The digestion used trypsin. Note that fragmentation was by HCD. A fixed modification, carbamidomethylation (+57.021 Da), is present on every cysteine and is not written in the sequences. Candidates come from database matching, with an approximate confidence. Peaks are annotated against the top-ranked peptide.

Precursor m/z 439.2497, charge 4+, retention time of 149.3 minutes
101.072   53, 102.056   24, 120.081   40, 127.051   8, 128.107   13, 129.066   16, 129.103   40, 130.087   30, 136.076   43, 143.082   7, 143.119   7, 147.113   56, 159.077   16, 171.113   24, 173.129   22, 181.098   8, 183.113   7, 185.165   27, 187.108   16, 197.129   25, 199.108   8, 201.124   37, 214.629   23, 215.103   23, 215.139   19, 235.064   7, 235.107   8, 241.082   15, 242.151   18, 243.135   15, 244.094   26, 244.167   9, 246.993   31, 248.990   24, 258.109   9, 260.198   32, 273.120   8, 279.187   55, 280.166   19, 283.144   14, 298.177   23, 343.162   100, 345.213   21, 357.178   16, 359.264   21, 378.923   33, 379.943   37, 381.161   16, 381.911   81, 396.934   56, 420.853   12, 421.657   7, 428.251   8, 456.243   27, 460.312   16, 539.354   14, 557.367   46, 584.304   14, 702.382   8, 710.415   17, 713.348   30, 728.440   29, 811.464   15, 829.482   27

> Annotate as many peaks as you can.
- y1 +K, 147.11
- y2 +I, 260.20
- y3 +V, 359.26
- y4 +T, 460.31
- y5 +P, 557.37
- y5++, 279.19
- y7 +GN, 728.44
- y8 +T, 829.48
- b2 +VD, 215.10
- b3 +Q, 343.16
- b4 +I, 456.24
- b5 +Q, 584.30
- b6 +E, 713.35
- y1-H2O, 129.10
- y1-NH3, 130.09
- y5-H2O, 539.35
- y7-H2O, 710.42
- y8-H2O, 811.46
- a2, 187.11
- a4, 428.25
- int TGN, 273.12
- int PTV-H2O, 280.17
- int PTV, 298.18
- int DQI, 357.18
- Imm-Q, 101.07
- Imm-E, 102.06

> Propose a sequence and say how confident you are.
VDQIQEIVTGNPTVIK (confidence 99%)

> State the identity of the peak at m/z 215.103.
The signal at m/z 215.103 corresponds to b2, namely the first 2 residues (VD), charge 1+.

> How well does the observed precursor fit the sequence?
Since the calculated m/z is 439.2478, the error works out to +4.3 ppm.

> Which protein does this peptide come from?
Ras GTPase-activating-like protein IQGAP1 (IQGAP1, P46940), residues 1038 to 1053.

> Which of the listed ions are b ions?
b2, b3, b4, b5 and b6.